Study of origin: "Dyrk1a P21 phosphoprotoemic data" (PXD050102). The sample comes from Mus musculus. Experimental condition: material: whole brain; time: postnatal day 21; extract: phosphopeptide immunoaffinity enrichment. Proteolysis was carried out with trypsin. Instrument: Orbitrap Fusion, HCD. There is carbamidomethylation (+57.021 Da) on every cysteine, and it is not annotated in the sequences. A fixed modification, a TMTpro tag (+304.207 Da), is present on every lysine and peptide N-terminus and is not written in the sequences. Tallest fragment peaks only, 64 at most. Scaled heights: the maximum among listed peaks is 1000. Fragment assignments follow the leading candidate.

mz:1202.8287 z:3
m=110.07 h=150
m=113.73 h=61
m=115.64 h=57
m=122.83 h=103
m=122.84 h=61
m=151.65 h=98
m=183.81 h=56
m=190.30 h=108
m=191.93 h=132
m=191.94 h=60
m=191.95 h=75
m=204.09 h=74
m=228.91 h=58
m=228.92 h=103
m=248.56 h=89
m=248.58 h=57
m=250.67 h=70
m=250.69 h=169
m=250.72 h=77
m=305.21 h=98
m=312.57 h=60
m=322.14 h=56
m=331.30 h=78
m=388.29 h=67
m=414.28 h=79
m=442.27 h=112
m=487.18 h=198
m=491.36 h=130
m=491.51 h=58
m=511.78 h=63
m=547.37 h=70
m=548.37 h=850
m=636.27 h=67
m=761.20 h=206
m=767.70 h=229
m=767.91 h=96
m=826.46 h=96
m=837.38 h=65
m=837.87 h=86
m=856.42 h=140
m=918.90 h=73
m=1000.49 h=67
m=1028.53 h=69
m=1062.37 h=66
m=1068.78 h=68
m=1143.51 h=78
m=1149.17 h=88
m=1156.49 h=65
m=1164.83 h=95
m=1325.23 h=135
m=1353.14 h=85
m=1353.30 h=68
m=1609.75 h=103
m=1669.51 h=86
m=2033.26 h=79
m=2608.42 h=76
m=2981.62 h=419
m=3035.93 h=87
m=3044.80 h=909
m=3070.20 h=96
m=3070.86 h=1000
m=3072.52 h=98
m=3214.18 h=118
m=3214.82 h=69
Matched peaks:
ion	m/z
y2	548.37
y4	826.46
y6	1028.53
y12++	837.38
b1	442.27
b5	856.42
a1	414.28
imm(H)	110.07
tag ion	305.21
y12++ M+1	837.87
What it could be: {"HNQGDS[+79.9663]DDDVEEAHPM[+15.9949]DGNDSDYDPK": "60%", "none of these": "40%"}